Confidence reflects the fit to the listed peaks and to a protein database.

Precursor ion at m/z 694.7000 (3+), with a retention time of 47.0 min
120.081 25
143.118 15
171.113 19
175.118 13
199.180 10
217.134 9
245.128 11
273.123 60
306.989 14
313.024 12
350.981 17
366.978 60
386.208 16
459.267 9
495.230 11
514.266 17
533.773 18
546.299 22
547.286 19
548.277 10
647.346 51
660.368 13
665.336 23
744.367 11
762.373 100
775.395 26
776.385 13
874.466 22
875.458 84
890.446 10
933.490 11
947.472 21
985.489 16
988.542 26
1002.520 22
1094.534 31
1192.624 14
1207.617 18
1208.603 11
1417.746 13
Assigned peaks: 175.118 y1 +R; 459.267 y4 +QGV; 546.299 y5 +S; 647.346 y6 +T; 762.373 y7 +D; 875.458 y8 +I; 988.542 y9 +L; 1192.624 y11 +GF; 1417.746 y13 +PQ; 171.113 b2 +VA; 665.336 b7; 890.446 b9 +PQ; 947.472 b10 +G; 1094.534 b11 +F; 1207.617 b12 +L; 143.118 a2; 120.081 F immonium
Candidate: VAATAHNPQGFLIDTSQGVR (90%)
Modifications: none
Cleavages seen: 11 of 19
Species: Homo sapiens
Order not fixed by the main ion series: V1-A2, A3-N7, P8-Q9, Q17-V19

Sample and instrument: The sample material stems from Homo sapiens. Tandem mass spectra were obtained by HCD.